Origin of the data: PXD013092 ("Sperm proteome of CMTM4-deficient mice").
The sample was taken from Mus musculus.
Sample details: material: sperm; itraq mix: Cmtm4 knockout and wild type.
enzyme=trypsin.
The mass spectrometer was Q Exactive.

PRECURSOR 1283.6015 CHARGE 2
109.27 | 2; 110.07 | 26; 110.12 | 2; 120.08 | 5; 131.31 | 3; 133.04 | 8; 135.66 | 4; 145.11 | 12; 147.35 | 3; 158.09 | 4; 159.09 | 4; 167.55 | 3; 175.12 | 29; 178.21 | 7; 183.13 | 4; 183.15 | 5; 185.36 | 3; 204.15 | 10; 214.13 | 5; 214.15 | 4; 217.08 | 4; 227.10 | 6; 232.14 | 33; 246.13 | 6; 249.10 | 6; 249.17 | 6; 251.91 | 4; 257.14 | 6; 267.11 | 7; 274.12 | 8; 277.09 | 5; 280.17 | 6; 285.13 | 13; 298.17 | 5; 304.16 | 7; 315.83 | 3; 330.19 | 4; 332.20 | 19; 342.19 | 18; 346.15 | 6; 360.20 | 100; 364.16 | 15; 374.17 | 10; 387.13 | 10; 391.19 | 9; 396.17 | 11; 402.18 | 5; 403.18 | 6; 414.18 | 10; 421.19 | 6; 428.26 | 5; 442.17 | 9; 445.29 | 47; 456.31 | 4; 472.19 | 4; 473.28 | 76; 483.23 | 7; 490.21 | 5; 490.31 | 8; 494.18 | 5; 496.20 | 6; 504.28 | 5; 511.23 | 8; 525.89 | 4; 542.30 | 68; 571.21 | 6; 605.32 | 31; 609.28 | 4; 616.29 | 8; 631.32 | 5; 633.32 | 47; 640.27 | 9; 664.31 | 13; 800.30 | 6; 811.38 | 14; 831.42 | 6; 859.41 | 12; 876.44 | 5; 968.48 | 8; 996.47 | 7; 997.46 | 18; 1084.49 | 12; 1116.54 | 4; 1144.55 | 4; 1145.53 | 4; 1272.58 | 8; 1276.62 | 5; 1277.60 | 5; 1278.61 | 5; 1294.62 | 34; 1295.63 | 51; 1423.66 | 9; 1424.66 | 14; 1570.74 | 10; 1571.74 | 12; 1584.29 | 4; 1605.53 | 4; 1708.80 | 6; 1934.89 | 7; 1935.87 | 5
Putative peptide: [iTRAQ4plex]-SQLC[Carbamidomethyl]PEHFEPLSWFC[Carbamidomethyl]LSER
Certainty: firm
Mods: an iTRAQ 4-plex tag on the N-terminus, carbamidomethylation on C4 and carbamidomethylation on C15; Molecular formula: C112[13C]3H168N29[15N]O33S2; Calculated mass: 2565.1903 Da; Precursor mass error: -0.7 ppm; Matched intensity: 78%; Cleavages seen: 16 of 18; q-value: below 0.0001; From protein: B box and SPRY domain-containing protein (Bspry, Q80YW5); Species: Mus musculus; Stretches of unproven order: P5-E6, P10-L11
Identified fragments: {"y1": 175.12, "y2": 304.16, "y3": 391.19, "y4": 504.28, "y5": 664.31, "y6": 811.38, "y7": 997.46, "y8": 1084.49, "y10": 1294.62, "y11": 1423.66, "y12": 1570.74, "b1": 232.14, "b2": 360.20, "b3": 473.28, "b4": 633.32, "b6": 859.41, "b7": 996.47, "b9": 1272.58, "y1-NH3": 158.09, "y3-NH3": 374.17, "y10-H2O": 1276.62, "y10-NH3": 1277.60, "b2-H2O": 342.19, "b4-NH3": 616.29, "a1": 204.15, "a2": 332.20, "a3": 445.29, "a4": 605.32, "a6": 831.42, "a7": 968.48, "internal SE": 217.08, "internal PE": 227.10, "internal LC[Carbamidomethyl]-CO": 246.13, "internal EH-H2O": 249.10, "internal HF-CO": 257.14, "internal EH": 267.11, "internal LC[Carbamidomethyl]": 274.12, "internal PLS-H2O": 280.17, "internal HF": 285.13, "internal PLS": 298.17, "internal PEH-H2O": 346.15, "internal PEH": 364.16, "internal C[Carbamidomethyl]PE": 387.13, "internal EHF-H2O": 396.17, "internal QLC[Carbamidomethyl]": 402.18, "internal SWF-H2O": 403.18, "internal EHF": 414.18, "internal SWF": 421.19, "internal WFC[Carbamidomethyl]": 494.18, "internal PEHF": 511.23, "internal PLSWF": 631.32, "internal PEHFE": 640.27, "imm. H": 110.07, "imm. F": 120.08, "imm. C(cam)": 133.04, "imm. W": 159.09, "whole tag": 145.11, "y10 isotope": 1295.63, "y11 isotope": 1424.66, "y12 isotope": 1571.74}